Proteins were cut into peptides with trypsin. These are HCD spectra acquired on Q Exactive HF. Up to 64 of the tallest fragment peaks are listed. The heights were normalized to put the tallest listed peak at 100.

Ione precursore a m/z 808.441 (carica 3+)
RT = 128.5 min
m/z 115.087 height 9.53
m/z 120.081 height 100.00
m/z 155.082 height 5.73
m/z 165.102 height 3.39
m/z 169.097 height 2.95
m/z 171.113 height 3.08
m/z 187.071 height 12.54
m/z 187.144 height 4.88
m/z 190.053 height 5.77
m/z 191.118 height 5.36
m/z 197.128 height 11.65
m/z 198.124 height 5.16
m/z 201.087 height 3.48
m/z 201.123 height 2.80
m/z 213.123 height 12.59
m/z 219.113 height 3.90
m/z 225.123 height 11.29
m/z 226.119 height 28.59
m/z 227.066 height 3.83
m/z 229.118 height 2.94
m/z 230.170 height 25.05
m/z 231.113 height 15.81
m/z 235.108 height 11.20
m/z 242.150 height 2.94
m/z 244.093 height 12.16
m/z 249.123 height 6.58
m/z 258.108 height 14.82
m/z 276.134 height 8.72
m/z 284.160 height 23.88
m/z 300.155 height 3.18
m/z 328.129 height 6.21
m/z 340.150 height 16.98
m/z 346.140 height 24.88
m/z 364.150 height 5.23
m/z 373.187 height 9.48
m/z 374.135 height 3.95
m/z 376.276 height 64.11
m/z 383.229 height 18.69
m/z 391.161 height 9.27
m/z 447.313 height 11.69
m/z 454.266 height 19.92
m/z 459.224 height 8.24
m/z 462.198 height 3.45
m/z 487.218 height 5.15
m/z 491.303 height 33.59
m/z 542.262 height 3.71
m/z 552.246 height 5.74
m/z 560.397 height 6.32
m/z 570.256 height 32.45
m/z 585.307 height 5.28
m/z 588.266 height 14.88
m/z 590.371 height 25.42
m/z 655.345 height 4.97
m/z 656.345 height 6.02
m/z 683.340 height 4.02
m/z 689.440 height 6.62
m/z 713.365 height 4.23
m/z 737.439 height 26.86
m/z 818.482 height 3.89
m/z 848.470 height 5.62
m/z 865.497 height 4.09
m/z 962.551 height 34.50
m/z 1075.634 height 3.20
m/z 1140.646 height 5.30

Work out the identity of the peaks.
- 213.12: b2
- 226.12: internal GPA
- 230.17: whole tag
- 242.15: internal AVA
- 284.16: b3
- 376.28: y1
- 383.23: b4
- 447.31: y2
- 454.27: b5
- 560.40: y3
- 585.31: b6
- 656.35: b7
- 689.44: y4
- 713.37: b8
- 818.48: y5
- 1140.65: y9

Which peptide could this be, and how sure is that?
[+42.0106]-AVAVAMAGALIGSEPGPAEELAK[+229.1629], 99%

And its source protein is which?
ATP-dependent RNA helicase DHX8 (DHX8, Q14562), residues 2 to 24.